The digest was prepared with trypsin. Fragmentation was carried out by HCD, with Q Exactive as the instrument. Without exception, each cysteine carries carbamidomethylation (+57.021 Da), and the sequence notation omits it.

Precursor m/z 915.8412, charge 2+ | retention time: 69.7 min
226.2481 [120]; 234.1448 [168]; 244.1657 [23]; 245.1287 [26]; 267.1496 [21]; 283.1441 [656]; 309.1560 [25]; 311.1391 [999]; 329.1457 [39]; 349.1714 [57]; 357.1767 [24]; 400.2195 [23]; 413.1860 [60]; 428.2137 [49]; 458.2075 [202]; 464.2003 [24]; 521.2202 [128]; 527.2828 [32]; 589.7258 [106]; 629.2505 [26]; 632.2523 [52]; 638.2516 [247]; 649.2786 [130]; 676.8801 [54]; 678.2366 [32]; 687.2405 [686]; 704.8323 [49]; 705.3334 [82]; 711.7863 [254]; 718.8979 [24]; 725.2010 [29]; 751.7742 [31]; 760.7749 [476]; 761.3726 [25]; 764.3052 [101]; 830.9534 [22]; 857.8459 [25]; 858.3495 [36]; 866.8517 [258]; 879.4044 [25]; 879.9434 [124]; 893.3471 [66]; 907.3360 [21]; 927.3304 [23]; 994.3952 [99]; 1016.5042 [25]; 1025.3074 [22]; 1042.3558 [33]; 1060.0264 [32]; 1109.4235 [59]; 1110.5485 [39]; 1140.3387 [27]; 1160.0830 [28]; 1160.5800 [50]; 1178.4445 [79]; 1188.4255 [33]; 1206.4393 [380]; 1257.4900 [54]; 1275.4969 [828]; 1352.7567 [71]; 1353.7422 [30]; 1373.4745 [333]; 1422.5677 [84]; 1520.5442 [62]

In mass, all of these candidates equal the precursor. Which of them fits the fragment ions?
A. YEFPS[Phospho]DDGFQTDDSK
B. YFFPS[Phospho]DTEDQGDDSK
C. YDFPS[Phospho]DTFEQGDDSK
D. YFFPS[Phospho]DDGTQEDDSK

YFFPS[Phospho]DTEDQGDDSK, listed as B. For the b and y ions, the match counts are 3 for A, 15 for B, 5 for C and 11 for D.

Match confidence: confident, 99%
Peak identities:
  234.1448 y2
  245.1287 FP internal
  283.1441 a2
  311.1391 b2
  349.1714 y3
  458.2075 b3
  464.2003 y4
  521.2202 y5
  589.7258 y11-H3PO4 2+
  632.2523 y6-NH3
  638.2516 y12-H3PO4 2+
  649.2786 y6
  678.2366 y12-H2O 2+
  687.2405 y12 2+
  711.7863 y13-H3PO4 2+
  725.2010 PS[Phospho]DTED internal
  751.7742 y13-H2O 2+
  760.7749 y13 2+
  764.3052 y7
  866.8517 p-H3PO4 2+
  893.3471 y8
  907.3360 p-NH3 2+
  994.3952 y9
  1109.4235 y10
  1178.4445 y11-H3PO4
  1275.4969 y12-H3PO4
  1373.4745 y12
  1422.5677 y13-H3PO4
  1520.5442 y13